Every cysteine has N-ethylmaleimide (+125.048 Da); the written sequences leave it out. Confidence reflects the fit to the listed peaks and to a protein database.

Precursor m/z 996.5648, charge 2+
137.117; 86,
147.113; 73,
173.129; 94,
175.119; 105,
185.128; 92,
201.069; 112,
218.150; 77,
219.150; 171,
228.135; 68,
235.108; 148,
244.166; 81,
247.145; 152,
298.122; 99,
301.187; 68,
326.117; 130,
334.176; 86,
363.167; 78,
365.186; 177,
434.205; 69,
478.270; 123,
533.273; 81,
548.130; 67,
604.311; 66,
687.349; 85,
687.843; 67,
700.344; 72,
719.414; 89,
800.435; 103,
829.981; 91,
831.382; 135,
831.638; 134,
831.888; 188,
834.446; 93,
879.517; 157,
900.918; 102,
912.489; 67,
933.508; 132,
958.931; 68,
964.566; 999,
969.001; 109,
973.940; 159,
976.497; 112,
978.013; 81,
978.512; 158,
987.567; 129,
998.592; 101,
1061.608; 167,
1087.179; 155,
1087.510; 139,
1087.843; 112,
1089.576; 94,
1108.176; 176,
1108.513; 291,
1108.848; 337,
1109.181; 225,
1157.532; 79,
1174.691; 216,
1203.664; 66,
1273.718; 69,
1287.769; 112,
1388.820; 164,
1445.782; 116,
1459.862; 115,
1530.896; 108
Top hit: YAVGAAATILKVDQIIM(ox)AK
Certainty: 99%
Molecular formula: C90H154N22O26S | Theoretical neutral mass: 1991.1125 Da | Mass error: +1.3 ppm | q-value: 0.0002 | Source protein: T-complex protein 1 subunit theta (CCT8, Q7K3J0) | Species: Drosophila melanogaster | Order not fixed by the main ion series: Y1-A2, G4-A5, Q14-I15
Ions assigned:
147.113  y1
218.150  y2
365.186  y3
478.270  y4
719.414  y6
834.446  y7
933.508  y8
1061.608  y9
1174.691  y10
1287.769  y11
1388.820  y12
1459.862  y13
1530.896  y14
829.981  y16^2+
879.517  y17^2+
235.108  b2
334.176  b3
533.273  b6
604.311  b7
1273.718  b13
301.187  y3-64
687.349  b8-18
800.435  b9-18
964.566  precursor-64^2+
987.567  precursor-18^2+
228.135  internal AVG

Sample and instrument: Taxonomy: Drosophila melanogaster. S2R+ cells depleted by dsRNA over 6 days, MG132 for 6 h before RIPA lysis; SILAC heavy/light lysates mixed 1:1, in-gel trypsin digestion, C18 StageTips; LC-MS/MS on Q Exactive Plus, MaxQuant quantification. Sample conditions: strain: S2R+; material: cells; silac mix: Hakai knockdown (heavy) vs lacZ control knockdown (light), forward. Digestion was done with trypsin. MS instrument: Q Exactive Plus | fragmentation: HCD.